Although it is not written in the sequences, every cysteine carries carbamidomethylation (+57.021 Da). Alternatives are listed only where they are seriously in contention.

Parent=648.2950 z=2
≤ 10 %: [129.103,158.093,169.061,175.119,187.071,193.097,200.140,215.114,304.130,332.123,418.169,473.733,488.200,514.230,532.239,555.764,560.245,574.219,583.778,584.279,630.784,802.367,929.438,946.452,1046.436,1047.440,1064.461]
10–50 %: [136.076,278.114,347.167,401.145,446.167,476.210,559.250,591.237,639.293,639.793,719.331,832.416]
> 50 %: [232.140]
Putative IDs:
- EGYNLKDEDGR	secure
Modifications: none
Chemical formula: C53H82N16O22
Theoretical neutral mass: 1294.5790 Da
Error: -2.7 ppm
Explained intensity: 86%
Bond coverage: 10 of 10
Source protein: Serine/threonine-protein phosphatase 2A 55 kDa regulatory subunit B delta isoform (PPP2R2D, Q66LE6)
Location: 138-148
Species: Homo sapiens
Residues the ladder does not order: none
Assignments: 232.140 -> y2, 719.331 -> y6, 591.237 -> y5, 136.076 -> Imm-Y, 476.210 -> y4, 639.793 -> precursor-H2O++ 13C, 832.416 -> y7, 639.293 -> precursor-H2O++, 278.114 -> YN internal, 446.167 -> b4-H2O, 347.167 -> y3, 559.250 -> b5-H2O, 332.123 -> b3-H2O, 946.452 -> y8, 215.114 -> y2-NH3, 1064.461 -> b9, 1047.440 -> b9-H2O 13C, 929.438 -> y8-NH3, 583.778 -> y10++, 187.071 -> b2, 158.093 -> y1-NH3, 1046.436 -> b9-H2O, 473.733 -> y8++, 802.367 -> b7-H2O, 169.061 -> b2-H2O, 488.200 -> KDED internal, 175.119 -> y1

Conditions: The analysed material came from Homo sapiens. The fragments were produced by HCD.